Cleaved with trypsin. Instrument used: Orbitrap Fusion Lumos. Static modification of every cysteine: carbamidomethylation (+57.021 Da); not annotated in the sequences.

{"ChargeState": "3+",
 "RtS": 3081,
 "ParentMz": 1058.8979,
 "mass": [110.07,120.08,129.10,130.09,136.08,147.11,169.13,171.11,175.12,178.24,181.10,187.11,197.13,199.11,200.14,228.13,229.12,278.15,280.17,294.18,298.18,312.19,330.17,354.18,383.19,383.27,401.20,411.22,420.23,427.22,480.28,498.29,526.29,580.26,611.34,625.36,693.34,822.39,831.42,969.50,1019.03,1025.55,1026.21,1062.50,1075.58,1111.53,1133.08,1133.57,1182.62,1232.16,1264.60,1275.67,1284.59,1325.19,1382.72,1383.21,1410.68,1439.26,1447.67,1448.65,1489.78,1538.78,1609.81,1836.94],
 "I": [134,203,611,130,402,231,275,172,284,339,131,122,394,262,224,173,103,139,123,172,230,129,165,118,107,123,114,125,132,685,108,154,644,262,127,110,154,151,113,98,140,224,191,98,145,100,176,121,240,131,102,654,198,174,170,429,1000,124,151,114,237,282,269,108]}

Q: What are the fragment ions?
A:
147.11	y1 +K
278.15	y2 +M
420.23	y4 +AA
580.26	y5 +C
693.34	y6 +I
822.39	y7 +E
1410.68	y12
1538.78	y13 +K
1609.81	y14 +A
1836.94	y16 +NL
1019.03	y18^2 +TV
1075.58	y19^2 +L
1133.08	y20^2 +D
1182.62	y21^2 +V
1232.16	y22^2 +V
1275.67	y23^2 +S
1325.19	y24^2 +V
1382.72	y25^2 +D
1439.26	y26^2 +L
1489.78	y27^2 +T
197.13	b2 +VP
298.18	b3 +T
526.29	b5 +LD
625.36	b6 +V
1025.55	b10
129.10	y1-18
130.09	y1-17
280.17	b3-18
169.13	a2
498.29	a5
171.11	int PT-28
181.10	int PT-18
187.11	int VS
199.11	int PT
200.14	int AK
228.13	int NL
229.12	int LD
294.18	int PTL-18
312.19	int PTL
330.17	int TLD
401.20	int DVSV
427.22	int PTLD
136.08	immonium Y
1383.21	y25^2 M+1

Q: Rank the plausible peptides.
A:
* VPTLDVSVVDLTVNLAKPAKYEEICAAMK, almost certain

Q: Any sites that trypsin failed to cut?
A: Yes, 1; the enzyme did not cut after K20.